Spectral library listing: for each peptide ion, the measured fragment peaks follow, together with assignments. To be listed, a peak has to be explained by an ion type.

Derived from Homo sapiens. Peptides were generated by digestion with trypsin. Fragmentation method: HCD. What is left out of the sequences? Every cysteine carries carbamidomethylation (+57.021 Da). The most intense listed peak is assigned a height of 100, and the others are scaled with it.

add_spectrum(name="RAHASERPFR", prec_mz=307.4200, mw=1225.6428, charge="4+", mzs=[102.055, 110.071, 112.087, 120.080, 131.081, 157.108, 158.092, 159.076, 174.100, 175.118, 181.108, 183.105, 189.086, 200.150, 209.102, 210.123, 211.118, 217.081, 228.145, 288.173, 322.185, 333.840, 337.208, 347.192, 348.176, 352.694, 365.203, 387.698, 396.210, 402.212, 419.238, 422.723, 431.728, 444.218, 558.312, 687.354, 774.384], intensities=[5, 100, 19, 16, 4, 8, 4, 4, 4, 42, 6, 26, 6, 23, 4, 3, 6, 4, 33, 12, 7, 6, 9, 5, 4, 6, 25, 4, 47, 4, 29, 8, 77, 4, 10, 8, 7], label=["imm E", "imm H", "imm R-NH3", "imm F", "AS-CO internal", "y1-H2O", "y1-NH3", "AS internal", "b3-H2O^2", "y1", "AH-CO internal", "b3^2", "SE-CO internal", "a2", "AH internal", "y3^2", "b2-NH3", "SE internal", "b2", "y4^2", "y2", "y8^3", "a3", "b3-H2O", "b3-NH3", "y5^2", "b3", "y6-NH3^2", "y6^2", "y3-NH3", "y3", "y7-H2O^2", "y7^2", "ASER internal", "y4-NH3", "y5-NH3", "y6-NH3"])
Reliability: 90%

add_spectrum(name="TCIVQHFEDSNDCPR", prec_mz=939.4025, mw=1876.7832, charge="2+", mzs=[110.072, 175.120, 262.086, 272.170, 375.170, 415.179, 432.203, 474.239, 602.302, 739.351, 748.306, 992.378, 1139.441, 1276.504, 1277.515], intensities=[11, 10, 100, 10, 67, 11, 48, 14, 14, 14, 56, 34, 59, 65, 72], label=["imm H", "y1", "b2", "y2", "b3", "y3-NH3", "y3", "b4", "b5", "b6", "y6", "y8", "y9", "y10", "y10 13C"])
Reliability: 99%

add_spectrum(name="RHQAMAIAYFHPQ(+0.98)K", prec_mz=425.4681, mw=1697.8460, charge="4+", mzs=[110.071, 120.081, 129.102, 130.086, 136.075, 147.112, 147.587, 157.133, 175.089, 185.128, 202.611, 203.084, 203.102, 211.616, 227.102, 235.117, 247.134, 255.637, 256.166, 258.143, 276.154, 285.134, 294.166, 312.655, 348.172, 373.207, 404.714, 410.701, 422.224, 440.235, 446.220, 448.195, 465.267, 492.255, 493.261, 510.266, 519.235, 624.302, 657.334, 667.343, 695.338, 820.397, 879.458, 891.434], intensities=[42, 100, 24, 18, 84, 30, 13, 47, 12, 23, 10, 21, 8, 80, 12, 7, 68, 8, 7, 9, 9, 12, 37, 23, 30, 67, 16, 7, 23, 18, 14, 16, 13, 19, 61, 18, 20, 14, 26, 8, 39, 32, 13, 61], label=["imm H", "imm F", "y1-H2O", "y1-NH3", "imm Y", "y1", "b2^2", "AI-CO internal", "AM-CO internal", "AI internal", "b3-H2O^2", "AM internal", "b3-NH3^2", "b3^2", "PQ(+0.98) internal", "HP internal", "b4^2", "y4^2", "AIA internal", "y2-H2O", "y2", "FH internal", "b2", "b5^2", "b6^2", "y3", "b7^2", "y6^2", "b3", "b8^2", "y7^2", "YFH internal", "a4", "y4-H2O", "b4", "y4", "AYFH internal", "b5", "y5", "a6", "b6", "y6", "b8", "y7"])
Reliability: 99%

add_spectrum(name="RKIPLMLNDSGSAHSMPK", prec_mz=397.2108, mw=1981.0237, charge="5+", mzs=[104.053, 110.071, 117.066, 129.102, 130.086, 145.060, 147.112, 183.148, 209.103, 211.143, 217.136, 225.097, 226.154, 227.138, 244.164, 245.131, 248.172, 285.202, 296.134, 300.151, 304.714, 335.669, 342.183, 353.155, 356.137, 370.234, 370.291, 375.203, 379.185, 407.696, 426.776, 442.206, 451.211, 462.236, 475.284, 483.797, 508.725, 532.797, 541.311, 580.428, 599.295, 608.421, 670.332, 684.334, 711.465, 739.461, 757.362, 814.384], intensities=[27, 53, 6, 50, 15, 10, 30, 35, 7, 29, 24, 13, 32, 6, 93, 10, 17, 18, 9, 39, 48, 30, 10, 7, 12, 63, 23, 12, 33, 100, 29, 10, 23, 38, 6, 23, 6, 11, 27, 11, 33, 24, 17, 6, 8, 20, 7, 9], label=["imm M", "imm H", "SG-CO internal", "y1-H2O", "y1-NH3", "SG internal", "y1", "IP-CO internal", "AH internal", "IP internal", "LM-CO internal", "HS internal", "y2-H2O", "y2-NH3", "y2", "LM internal", "b4^2", "b2", "SAH internal", "y5^2", "b5^2", "y6^2", "PLM internal", "GSAH internal", "HSM internal", "b6^2", "a3", "y3", "y7^2", "y8^2", "b7^2", "y9-H2O^2", "y9^2", "y4", "b8-NH3^2", "b8^2", "y10^2", "b9-NH3^2", "b9^2", "a5", "y5", "b5", "y6", "PLMLND internal", "a6", "b6", "y7", "y8"])
Reliability: 99%

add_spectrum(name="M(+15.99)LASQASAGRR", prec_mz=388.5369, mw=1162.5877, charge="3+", mzs=[112.088, 158.093, 175.119, 197.129, 216.098, 233.132, 261.128, 268.166, 269.125, 287.135, 309.182, 332.164, 358.175, 364.695, 371.220, 373.210, 416.724, 442.253, 452.242, 459.279, 508.784, 529.286, 546.312, 600.322, 617.356, 728.382, 815.413], intensities=[11, 5, 46, 11, 14, 100, 18, 8, 6, 8, 3, 9, 3, 5, 18, 3, 13, 13, 28, 8, 7, 27, 15, 23, 12, 6, 4], label=["imm R-NH3", "y1-NH3", "y1", "b2-CH4SO", "SAG internal", "a2", "b2", "b3-CH4SO", "ASQ-H2O internal", "ASQ internal", "y6^2", "b3", "ASQA internal", "y7-NH3^2", "y3-NH3", "y7^2", "y8^2", "y4-NH3", "y9^2", "y4", "y10^2", "y5-NH3", "y5", "y6-NH3", "y6", "y7-NH3", "y8-NH3"])
Reliability: 99%

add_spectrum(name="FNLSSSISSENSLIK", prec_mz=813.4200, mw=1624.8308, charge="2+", mzs=[120.081, 129.103, 130.087, 147.113, 200.139, 228.135, 244.092, 245.094, 260.199, 262.119, 373.280, 375.202, 790.429, 877.466, 990.541, 1077.573, 1164.609, 1251.649, 1364.743], intensities=[64, 11, 5, 20, 5, 10, 6, 9, 6, 100, 6, 9, 21, 39, 11, 23, 25, 33, 8], label=["imm F", "y1-H2O", "y1-NH3", "y1", "NL-CO internal", "NL internal", "EN internal", "b2-NH3", "y2", "b2", "y3", "b3", "y7", "y8", "y9", "y10", "y11", "y12", "y13"])
Reliability: 90%